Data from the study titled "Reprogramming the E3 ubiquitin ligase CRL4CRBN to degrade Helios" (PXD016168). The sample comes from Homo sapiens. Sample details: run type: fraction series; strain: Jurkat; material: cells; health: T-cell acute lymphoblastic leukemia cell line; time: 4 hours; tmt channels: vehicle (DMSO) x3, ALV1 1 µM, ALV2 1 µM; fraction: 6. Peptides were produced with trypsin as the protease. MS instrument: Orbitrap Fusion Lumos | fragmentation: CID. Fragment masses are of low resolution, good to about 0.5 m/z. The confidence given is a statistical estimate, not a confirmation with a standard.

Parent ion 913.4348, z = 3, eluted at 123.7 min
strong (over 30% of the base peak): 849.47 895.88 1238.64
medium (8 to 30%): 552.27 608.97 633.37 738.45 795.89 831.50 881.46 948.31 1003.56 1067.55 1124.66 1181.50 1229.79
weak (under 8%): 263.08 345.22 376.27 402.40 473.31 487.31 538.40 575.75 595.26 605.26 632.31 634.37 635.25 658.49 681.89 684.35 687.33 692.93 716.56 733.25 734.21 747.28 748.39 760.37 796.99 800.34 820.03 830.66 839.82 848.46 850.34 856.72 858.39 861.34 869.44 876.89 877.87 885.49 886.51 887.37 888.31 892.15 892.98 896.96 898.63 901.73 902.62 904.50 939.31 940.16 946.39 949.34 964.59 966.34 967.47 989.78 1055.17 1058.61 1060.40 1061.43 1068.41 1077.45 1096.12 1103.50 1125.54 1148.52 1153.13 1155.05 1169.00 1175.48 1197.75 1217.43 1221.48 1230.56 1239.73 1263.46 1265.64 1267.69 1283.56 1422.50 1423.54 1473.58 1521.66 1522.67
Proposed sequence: [+229.1629]-K[+229.1629]FDDGEDPLDAESQQGGGGNPF
Confidence: high, 99%
Formula: C112[13C]8H178N28[15N]2O43
Calculated mass: 2737.2873 Da
Error: -1.7 ppm
Bonds covered: 15 of 21
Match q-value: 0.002
Protein match: DnaJ homolog subfamily C member 3 (DNAJC3, Q13217)
Position in protein: 457-478
Precursor neutral mass: 2737.283 Da
Peptide ends: one end was not made by the enzyme
Annotated peaks:
  263.08 y2
  605.26 y7
  633.37 b7^2
  733.25 y8
  734.21 y8 M+1
  738.45 b9^2
  795.89 b10^2
  831.50 b11^2 or b3-18
  849.47 b3
  850.34 b3 M+1
  861.34 y9
  895.88 b12^2
  948.31 y10
  949.34 y10 M+1
  964.59 b4
  1003.56 b14^2 or b5-18
  1067.55 b15^2
  1077.45 y11
  1096.12 b16^2
  1124.66 b17^2
  1148.52 y12
  1153.13 b18^2
  1181.50 b19^2
  1229.79 b20-18^2
  1238.64 b20^2
  1263.46 y13
  1265.64 b7
  1473.58 y15